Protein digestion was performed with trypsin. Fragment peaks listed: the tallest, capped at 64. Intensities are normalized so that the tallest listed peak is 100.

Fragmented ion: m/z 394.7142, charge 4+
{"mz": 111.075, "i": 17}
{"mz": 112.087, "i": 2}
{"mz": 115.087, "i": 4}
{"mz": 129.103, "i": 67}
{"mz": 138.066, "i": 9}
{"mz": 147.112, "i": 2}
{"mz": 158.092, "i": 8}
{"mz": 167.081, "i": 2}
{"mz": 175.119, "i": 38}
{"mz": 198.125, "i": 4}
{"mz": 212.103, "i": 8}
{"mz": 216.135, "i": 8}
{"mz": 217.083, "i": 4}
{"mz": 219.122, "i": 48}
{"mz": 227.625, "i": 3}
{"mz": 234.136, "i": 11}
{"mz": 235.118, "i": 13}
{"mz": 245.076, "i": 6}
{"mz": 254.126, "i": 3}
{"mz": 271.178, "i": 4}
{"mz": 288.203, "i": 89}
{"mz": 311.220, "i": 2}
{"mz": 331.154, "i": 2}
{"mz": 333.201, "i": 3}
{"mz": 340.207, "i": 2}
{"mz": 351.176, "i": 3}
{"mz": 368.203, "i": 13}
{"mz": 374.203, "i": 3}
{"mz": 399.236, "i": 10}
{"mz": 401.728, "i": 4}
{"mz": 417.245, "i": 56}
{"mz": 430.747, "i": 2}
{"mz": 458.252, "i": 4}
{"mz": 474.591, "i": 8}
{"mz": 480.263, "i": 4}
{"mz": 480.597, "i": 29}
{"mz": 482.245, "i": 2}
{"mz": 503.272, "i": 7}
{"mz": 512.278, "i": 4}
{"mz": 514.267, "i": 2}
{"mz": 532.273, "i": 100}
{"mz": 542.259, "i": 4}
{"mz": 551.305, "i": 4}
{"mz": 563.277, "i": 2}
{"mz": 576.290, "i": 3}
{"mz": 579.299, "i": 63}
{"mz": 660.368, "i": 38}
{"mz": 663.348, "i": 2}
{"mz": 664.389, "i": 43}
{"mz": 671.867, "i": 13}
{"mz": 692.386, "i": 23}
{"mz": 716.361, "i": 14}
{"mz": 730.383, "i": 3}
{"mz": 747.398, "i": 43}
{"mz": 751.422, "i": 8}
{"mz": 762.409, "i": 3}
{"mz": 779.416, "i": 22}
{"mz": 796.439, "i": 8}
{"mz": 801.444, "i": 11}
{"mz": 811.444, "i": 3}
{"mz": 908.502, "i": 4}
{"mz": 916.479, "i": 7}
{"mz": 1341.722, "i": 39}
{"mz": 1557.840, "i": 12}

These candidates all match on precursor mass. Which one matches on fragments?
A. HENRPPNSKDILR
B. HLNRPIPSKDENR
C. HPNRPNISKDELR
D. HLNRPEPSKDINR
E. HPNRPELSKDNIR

Answer: C (HPNRPNISKDELR). b and y ions that find a matching peak: 5 for A, 3 for B, 13 for C, 5 for D and 5 for E.

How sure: confident, 99%
Assigned peaks: 532.27 is y4; 288.20 is y2; 579.30 is PNRPN internal; 417.25 is y3; 747.40 is y6; 1341.72 is y11; 175.12 is y1; 660.37 is y5; 692.39 is PNRPNI internal; 716.36 is b6; 368.20 is PNR internal; 235.12 is b2; 399.24 is y3-H2O; 216.14 is SK internal; 212.10 is PN internal; 158.09 is y1-NH3; 916.48 is b8; 245.08 is DE internal; 217.08 is DE-CO internal; 480.26 is y12+++; 271.18 is y2-NH3; 198.13 is SK-H2O internal; 374.20 is y6++; 482.25 is NRPN internal; 331.15 is b3-H2O; 112.09 is imm R-NH3; 514.27 is y4-H2O; 430.75 is y7++